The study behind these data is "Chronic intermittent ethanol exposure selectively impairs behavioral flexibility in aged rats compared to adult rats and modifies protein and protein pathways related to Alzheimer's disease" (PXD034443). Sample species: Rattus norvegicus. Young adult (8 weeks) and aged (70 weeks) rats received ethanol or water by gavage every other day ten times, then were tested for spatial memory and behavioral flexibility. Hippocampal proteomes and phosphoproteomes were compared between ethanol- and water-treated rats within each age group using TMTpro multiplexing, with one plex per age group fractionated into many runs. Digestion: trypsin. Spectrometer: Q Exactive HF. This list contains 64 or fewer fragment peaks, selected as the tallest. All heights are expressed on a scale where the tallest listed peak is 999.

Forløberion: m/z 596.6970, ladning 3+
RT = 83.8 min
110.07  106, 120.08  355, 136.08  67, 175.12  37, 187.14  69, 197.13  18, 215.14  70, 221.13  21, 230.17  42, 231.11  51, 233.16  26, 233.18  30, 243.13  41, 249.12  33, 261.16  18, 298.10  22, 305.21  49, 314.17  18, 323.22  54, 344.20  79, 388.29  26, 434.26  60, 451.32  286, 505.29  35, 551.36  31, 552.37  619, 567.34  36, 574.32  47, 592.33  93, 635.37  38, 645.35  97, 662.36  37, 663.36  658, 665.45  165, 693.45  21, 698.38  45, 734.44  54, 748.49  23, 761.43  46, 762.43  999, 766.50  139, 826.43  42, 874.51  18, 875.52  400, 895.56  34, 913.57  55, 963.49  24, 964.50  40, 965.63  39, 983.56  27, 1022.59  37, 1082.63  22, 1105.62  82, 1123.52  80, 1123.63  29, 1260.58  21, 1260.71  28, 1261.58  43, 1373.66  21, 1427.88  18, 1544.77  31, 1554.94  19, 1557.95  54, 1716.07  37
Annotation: 120.08 (imm. F), 187.14 (int. TI-CO), 197.13 (int. TI-H2O), 215.14 (int. TI), 221.13 (int. FT-CO), 231.11 (int. FT-H2O), 233.16 (int. LF-CO), 249.12 (int. FT), 261.16 (int. LF), 305.21 (whole tag), 434.26 (b1), 451.32 (y1), 505.29 (b2), 552.37 (y2), 574.32 (b3-H2O), 592.33 (b3), 635.37 (a4), 645.35 (b4-H2O), 663.36 (b4), 665.45 (y3), 734.44 (a5), 748.49 (y4-H2O), 762.43 (b5), 766.50 (y4), 875.52 (b6), 895.56 (y5-H2O), 913.57 (y5), 1022.59 (b7), 1105.62 (b8-H2O), 1123.63 (b8)
Peptide candidates:
* (+304.21)-EASAVLFTITK(+304.21), 99%
Mods: a TMTpro tag on the N-terminus and a TMTpro tag on K11 | Calculated mass: 1787.0690 Da | Error: +0.1 ppm | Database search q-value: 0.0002 | Taxon: Rattus norvegicus | Measured neutral mass: 1787.069 Da | Order not fixed by the main ion series: none